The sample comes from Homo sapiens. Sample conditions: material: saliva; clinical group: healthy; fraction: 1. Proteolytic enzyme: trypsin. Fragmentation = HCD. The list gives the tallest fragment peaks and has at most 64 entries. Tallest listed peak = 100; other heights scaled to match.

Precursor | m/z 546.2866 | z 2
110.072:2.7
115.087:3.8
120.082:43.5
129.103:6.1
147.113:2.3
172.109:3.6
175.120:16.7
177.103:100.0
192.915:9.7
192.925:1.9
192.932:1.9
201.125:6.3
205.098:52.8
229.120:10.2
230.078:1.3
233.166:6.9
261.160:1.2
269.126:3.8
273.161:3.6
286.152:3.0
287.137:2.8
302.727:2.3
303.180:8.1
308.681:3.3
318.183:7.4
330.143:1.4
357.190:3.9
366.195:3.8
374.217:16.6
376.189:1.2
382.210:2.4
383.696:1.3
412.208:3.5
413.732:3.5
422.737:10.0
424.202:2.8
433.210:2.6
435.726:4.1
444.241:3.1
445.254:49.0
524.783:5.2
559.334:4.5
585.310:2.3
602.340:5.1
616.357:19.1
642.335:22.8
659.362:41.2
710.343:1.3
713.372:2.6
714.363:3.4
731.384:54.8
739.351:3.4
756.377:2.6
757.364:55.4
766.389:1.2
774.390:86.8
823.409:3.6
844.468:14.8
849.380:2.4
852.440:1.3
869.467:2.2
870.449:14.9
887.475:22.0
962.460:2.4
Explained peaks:
  175.120 y1
  303.180 y2
  374.217 y3
  445.254 y4
  602.340 y5
  659.362 y6
  774.390 y7
  887.475 y8
  444.241 y8 2+
  205.098 b2
  318.183 b3
  433.210 b4
  286.152 y2-NH3
  357.190 y3-NH3
  585.310 y5-NH3
  642.335 y6-NH3
  756.377 y7-H2O
  757.364 y7-NH3
  869.467 y8-H2O
  870.449 y8-NH3
  435.726 y8-NH3 2+
  177.103 a2
  201.125 int. ID-CO
  229.120 int. ID
  233.166 int. FI-CO
  261.160 int. FI
  330.143 int. DGR(cit)
  376.189 int. FID
  120.082 F immonium
Likeliest peptide: GFIDGR(cit)AAQR, 0.99
Matched intensity: 75%
Bonds covered: 8 of 9
Protein's organism: Homo sapiens
Residues whose order the peaks leave open: G1-F2